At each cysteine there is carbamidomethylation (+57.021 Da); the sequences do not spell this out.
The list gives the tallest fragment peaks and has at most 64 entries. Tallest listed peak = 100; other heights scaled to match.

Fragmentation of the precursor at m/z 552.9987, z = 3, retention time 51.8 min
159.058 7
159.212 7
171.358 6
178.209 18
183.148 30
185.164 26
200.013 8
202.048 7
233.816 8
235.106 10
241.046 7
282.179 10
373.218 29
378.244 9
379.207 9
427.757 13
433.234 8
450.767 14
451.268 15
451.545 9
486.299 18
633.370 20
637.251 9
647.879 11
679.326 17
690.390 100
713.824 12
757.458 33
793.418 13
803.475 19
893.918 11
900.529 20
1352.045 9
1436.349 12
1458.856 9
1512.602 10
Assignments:
* 690.390 = y6
* 757.458 = b7
* 373.218 = y3
* 900.529 = y8
* 633.370 = y5
* 803.475 = y7
* 486.299 = y4
* 451.268 = y8^2+i
* 450.767 = y8^2
* 427.757 = b8^2
* 235.106 = b2
* 282.179 = int. PIA
Peptide candidates:
- YAKLPIAPIGFIPTR (secure, 99%)
Modifications: none; Elemental formula: C81H129N19O18; Precursor error: -1.2 ppm; Explained intensity: 53%; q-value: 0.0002; From protein: Homoserine dehydrogenase (MSMEG_4957, A0R221); Position in protein: 338-352; Protein's organism: Mycolicibacterium smegmatis; Observed mass: 1655.974 Da; Order taken from the database: Y1-A2, K3-A7, P13-R15

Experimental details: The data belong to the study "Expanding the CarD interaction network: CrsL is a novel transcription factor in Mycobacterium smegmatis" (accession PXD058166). The sample derives from Mycolicibacterium smegmatis. Protein digestion was performed with trypsin. Instrument: Orbitrap Fusion Lumos, HCD.